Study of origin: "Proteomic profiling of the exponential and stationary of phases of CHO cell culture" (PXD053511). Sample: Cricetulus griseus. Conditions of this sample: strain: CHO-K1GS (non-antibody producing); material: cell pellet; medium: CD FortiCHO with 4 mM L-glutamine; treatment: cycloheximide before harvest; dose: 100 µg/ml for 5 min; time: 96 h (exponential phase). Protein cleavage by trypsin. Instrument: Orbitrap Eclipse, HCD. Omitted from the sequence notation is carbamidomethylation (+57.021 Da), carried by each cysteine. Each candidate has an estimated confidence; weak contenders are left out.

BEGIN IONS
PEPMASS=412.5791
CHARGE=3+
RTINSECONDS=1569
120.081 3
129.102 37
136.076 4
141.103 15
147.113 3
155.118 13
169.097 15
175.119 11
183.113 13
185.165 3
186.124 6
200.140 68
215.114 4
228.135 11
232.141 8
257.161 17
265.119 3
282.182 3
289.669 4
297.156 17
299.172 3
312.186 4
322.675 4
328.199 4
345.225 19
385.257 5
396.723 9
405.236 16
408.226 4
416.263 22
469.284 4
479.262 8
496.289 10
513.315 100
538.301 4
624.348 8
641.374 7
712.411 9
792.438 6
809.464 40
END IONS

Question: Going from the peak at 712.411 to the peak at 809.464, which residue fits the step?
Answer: The separation is 97.053, consistent with proline (P) at residue mass 97.053.

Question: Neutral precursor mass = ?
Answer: The expression (m/z − 1.00728) × 3 evaluates to 1234.715 Da.

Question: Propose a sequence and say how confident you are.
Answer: NIAKPAQPALGR, probability 0.99

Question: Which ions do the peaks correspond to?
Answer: [(141.103, "int. PA-CO"), (169.097, "int. PA"), (175.119, "y(1)"), (200.140, "a(2)"), (215.114, "y(2)-NH3"), (228.135, "b(2)"), (232.141, "y(2)"), (257.161, "y(5)++"), (282.182, "int. PAL"), (289.669, "b(6)-NH3++"), (297.156, "int. PAQ"), (299.172, "b(3)"), (328.199, "y(3)-NH3"), (345.225, "y(3)"), (396.723, "y(8)-NH3++"), (405.236, "y(8)++"), (416.263, "y(4)"), (469.284, "y(9)++"), (496.289, "y(5)-NH3"), (513.315, "y(5)"), (624.348, "y(6)-NH3"), (641.374, "y(6)"), (712.411, "y(7)"), (792.438, "y(8)-NH3"), (809.464, "y(8)")]